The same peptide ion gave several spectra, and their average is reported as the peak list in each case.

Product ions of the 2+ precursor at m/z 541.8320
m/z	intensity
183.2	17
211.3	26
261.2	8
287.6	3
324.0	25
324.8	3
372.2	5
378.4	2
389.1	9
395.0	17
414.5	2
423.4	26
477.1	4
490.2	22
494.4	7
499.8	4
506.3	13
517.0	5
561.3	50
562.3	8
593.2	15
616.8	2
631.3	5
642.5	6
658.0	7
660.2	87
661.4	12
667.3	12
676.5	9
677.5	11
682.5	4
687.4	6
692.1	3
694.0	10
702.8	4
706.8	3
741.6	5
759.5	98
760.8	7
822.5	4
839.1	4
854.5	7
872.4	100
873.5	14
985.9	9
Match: PLIVVATQGGK
Probability correct: 0.99
Mods: none | Elemental formula: C49H87N13O14 | Intensity explained: 77% | Backbone bonds with an ion: 7 of 10 | Source protein: Pyruvate kinase I (pykF, P0AD61) | Organism: Escherichia coli | Residues the ladder does not order: P1-L2, G9-K11
Fragment annotation: 261.2: y3 | 389.1: y4 | 490.2: y5 | 561.3: y6 | 660.2: y7 | 759.5: y8 | 872.4: y9 | 211.3: b2 | 324.0: b3 | 423.4: b4 | 593.2: b6 | 822.5: b8 | 372.2: y4-NH3 | 854.5: y9-H2O | 676.5: b7-H2O | 183.2: a2 | 494.4: a5 | 562.3: y6 M+1 | 873.5: y9 M+1

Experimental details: The sample is from Escherichia coli. Fragmentation mode: CID. Fragment m/z values are accurate only to about 0.5.